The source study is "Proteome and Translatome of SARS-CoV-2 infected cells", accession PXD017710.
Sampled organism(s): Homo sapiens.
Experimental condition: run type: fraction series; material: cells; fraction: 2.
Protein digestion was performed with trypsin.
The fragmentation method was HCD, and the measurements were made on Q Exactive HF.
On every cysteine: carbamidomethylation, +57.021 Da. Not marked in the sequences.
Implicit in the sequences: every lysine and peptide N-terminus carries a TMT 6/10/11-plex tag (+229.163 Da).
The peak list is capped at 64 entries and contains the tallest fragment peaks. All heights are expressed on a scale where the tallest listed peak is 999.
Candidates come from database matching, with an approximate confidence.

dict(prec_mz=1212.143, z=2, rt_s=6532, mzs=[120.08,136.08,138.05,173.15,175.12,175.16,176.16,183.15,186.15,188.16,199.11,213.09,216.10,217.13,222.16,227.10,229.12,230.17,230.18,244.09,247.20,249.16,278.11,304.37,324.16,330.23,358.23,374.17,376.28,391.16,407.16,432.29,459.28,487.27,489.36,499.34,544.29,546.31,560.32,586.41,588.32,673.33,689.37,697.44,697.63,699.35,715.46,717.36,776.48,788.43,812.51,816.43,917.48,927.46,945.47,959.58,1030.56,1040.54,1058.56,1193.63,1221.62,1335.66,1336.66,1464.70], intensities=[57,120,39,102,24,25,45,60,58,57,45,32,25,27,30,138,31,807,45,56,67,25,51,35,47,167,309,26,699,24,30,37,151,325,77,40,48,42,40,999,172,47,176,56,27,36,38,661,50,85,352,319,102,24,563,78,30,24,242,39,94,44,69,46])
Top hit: QETEVELYNEFPEPIK
Certainty: 99%
Chemical formula: C105[13C]8H173N21[15N]2O35
Calculated mass: 2422.2674 Da
Matched intensity: 89%
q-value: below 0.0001
Source protein: Ras-related protein Rab-7a (RAB7A, P51149)
Location: 176-191
Precursor neutral mass: 2422.271 Da
Order not fixed by the main ion series: none
Matched peaks: 120.08 -> imm F; 136.08 -> imm Y; 199.11 -> int. PE-CO; 216.10 -> int. NE-CO; 227.10 -> int. PE; 229.12 -> int. EV; 230.17 -> tag ion; 244.09 -> int. NE; 278.11 -> int. YN; 324.16 -> int. PEP; 330.23 -> a1; 358.23 -> b1; 374.17 -> int. EFP; 376.28 -> y1; 391.16 -> int. NEF; 407.16 -> int. YNE; 459.28 -> a2; 487.27 -> b2; 489.36 -> y2; 560.32 -> a3; 586.41 -> y3; 588.32 -> b3; 689.37 -> a4; 697.44 -> y4-H2O; 699.35 -> b4-H2O; 715.46 -> y4; 717.36 -> b4; 788.43 -> a5; 812.51 -> y5; 816.43 -> b5; 917.48 -> a6; 927.46 -> b6-H2O; 945.47 -> b6; 959.58 -> y6; 1030.56 -> a7; 1040.54 -> b7-H2O; 1058.56 -> b7; 1193.63 -> a8; 1221.62 -> b8; 1335.66 -> b9; 1336.66 -> b9+i; 1464.70 -> b10